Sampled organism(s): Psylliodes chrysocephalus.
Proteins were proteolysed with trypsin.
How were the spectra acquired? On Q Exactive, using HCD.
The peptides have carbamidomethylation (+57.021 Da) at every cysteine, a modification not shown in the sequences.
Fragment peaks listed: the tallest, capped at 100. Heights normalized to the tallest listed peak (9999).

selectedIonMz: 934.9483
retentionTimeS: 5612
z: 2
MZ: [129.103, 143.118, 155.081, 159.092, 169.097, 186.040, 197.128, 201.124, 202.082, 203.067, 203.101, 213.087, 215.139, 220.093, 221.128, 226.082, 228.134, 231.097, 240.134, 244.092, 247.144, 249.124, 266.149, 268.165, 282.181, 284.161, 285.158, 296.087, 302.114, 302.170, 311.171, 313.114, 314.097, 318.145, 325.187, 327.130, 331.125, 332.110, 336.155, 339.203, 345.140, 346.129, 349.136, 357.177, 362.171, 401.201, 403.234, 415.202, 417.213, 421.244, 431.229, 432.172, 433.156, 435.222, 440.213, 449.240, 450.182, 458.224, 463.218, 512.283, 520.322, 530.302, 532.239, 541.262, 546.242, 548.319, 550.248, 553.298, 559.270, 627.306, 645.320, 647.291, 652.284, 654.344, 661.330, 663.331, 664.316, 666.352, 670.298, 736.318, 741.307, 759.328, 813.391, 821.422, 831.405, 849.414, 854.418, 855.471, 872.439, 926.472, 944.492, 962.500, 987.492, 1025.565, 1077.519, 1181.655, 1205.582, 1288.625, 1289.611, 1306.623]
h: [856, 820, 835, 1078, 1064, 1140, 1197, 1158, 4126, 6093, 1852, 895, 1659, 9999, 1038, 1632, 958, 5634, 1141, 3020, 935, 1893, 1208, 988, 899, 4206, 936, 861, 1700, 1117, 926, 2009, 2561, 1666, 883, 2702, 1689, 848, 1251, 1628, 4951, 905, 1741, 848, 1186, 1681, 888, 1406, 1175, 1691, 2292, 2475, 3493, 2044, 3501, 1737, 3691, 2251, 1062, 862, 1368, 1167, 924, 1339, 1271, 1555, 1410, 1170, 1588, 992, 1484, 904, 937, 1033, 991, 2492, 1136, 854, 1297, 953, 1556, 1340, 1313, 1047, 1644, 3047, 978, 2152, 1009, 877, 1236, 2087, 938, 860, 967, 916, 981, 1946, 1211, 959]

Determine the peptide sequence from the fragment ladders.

The neutral mass of the precursor (m/z 934.9483, 2+) is 1867.882 Da.

With water plus a proton (19.018) as the starting point, the y ladder from the C-terminus reads:
y2 220.093: +201.075 = a gap consistent with N + S
y3 349.136: +129.043 = E
y4 450.182: +101.046 = T
y6 664.316: +214.134 = a gap consistent with L/I + T
MH+ exceeds the last y ion by 1204.57, corresponding to a gap of unknown composition

Reading from the N-terminal end, the b series starts at a proton (1.007):
b2 201.124: +200.117 = a gap consistent with L/I + S, or T + V
b3 302.170: +101.046 = T
b4 449.240: +147.070 = F
b6 663.331: +214.091 = a gap consistent with D + V
b7 849.414: +186.083 = W
b8 962.500: +113.086 = L/I
b9 1077.519: +115.019 = D
b10 1205.582: +128.063 = Q
b11 1306.623: +101.041 = T

Between the cleavages of b 1306.623 and y 450.182, by the precursor mass: 113.09 = L/I

What the steps support is <gap 200.117>TF<gap 214.091>WLDQTLTE<gap 201.075>; they leave the rest open. I and L are not distinguished.

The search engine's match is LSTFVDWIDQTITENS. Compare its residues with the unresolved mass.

- LS: calculated 200.116, observed 200.117
- VD: calculated 214.095, observed 214.091
- NS: calculated 201.075, observed 201.075
Peptide mass: 1867.884 Da (calculated).

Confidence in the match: 99%
Fragment matches: 220.09 (y2+) | 349.14 (y3+) | 450.18 (y4+) | 664.32 (y6+) | 201.12 (b2+) | 302.17 (b3+) | 449.24 (b4+) | 663.33 (b6+) | 849.41 (b7+) | 962.50 (b8+) | 1077.52 (b9+) | 1205.58 (b10+) | 1306.62 (b11+) | 202.08 (y2-H2O+) | 203.07 (y2-NH3+) | 331.13 (y3-H2O+) | 332.11 (y3-NH3+) | 432.17 (y4-H2O+) | 433.16 (y4-NH3+) | 546.24 (y5-NH3+) | 647.29 (y6-NH3+) | 284.16 (b3-H2O+) | 431.23 (b4-H2O+) | 530.30 (b5-H2O+) | 645.32 (b6-H2O+) | 831.41 (b7-H2O+) | 944.49 (b8-H2O+) | 1288.63 (b11-H2O+) | 1289.61 (b11-NH3+) | 421.24 (a4+) | 821.42 (a7+) | 197.13 (internal-TI-H2O) | 203.10 (internal-TE-CO) | 213.09 (internal-TE-H2O) | 215.14 (internal-TI) | 221.13 (internal-TF-CO) | 231.10 (internal-TE) | 244.09 (internal-DQ) | 247.14 (internal-FV) | 249.12 (internal-TF) | 302.11 (internal-DW) | 318.15 (internal-STF-H2O) | 327.13 (internal-DQT-H2O) | 336.16 (internal-STF) | 345.14 (internal-DQT) | 357.18 (internal-IDQ) | 362.17 (internal-FVD) | 435.22 (internal-STFV) | 458.22 (internal-IDQT) | 463.22 (internal-TFVD) | 159.09 (Imm-W)